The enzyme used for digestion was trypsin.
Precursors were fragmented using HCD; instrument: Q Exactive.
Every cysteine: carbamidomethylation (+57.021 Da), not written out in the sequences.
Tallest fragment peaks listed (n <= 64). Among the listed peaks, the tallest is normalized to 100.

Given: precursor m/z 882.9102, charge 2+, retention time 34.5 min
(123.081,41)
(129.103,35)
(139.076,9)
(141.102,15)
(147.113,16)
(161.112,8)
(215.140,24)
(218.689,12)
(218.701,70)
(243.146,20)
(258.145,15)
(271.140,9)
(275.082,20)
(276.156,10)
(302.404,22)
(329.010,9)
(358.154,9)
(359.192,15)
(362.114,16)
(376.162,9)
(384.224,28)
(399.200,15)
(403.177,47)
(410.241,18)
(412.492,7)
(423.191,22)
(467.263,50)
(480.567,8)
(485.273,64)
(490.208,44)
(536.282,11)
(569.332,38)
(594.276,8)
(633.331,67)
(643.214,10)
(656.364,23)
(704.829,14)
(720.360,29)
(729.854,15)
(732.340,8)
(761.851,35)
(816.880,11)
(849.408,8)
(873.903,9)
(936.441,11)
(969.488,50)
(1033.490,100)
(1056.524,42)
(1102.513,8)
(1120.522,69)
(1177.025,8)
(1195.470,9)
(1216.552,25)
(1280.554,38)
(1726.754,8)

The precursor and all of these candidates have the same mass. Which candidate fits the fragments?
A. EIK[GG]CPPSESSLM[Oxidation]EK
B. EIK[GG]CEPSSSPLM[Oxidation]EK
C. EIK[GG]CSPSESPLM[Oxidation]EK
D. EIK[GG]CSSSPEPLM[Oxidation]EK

It is C, EIK[GG]CSPSESPLM[Oxidation]EK.

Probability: 99%
Interpreted peaks: y1-H2O 129.103 | y1 147.113 | a2 215.140 | y2-H2O 258.145 | y2 276.156 | y3-CH4SO 359.192 | int(K[GG]C) 403.177 | y3 423.191 | b3-H2O 467.263 | b3 485.273 | int(K[GG]CS) 490.208 | y4 536.282 | y5-CH4SO 569.332 | y5 633.331 | y6-CH4SO 656.364 | y6 720.360 | y12-CH4SO++ 729.854 | b5 732.340 | y12++ 761.851 | y7 849.408 | p-H2O++ 873.903 | y8 936.441 | y9-CH4SO 969.488 | y9 1033.490 | y10-CH4SO 1056.524 | y10-H2O 1102.513 | y10 1120.522 | y11-CH4SO 1216.552 | y11 1280.554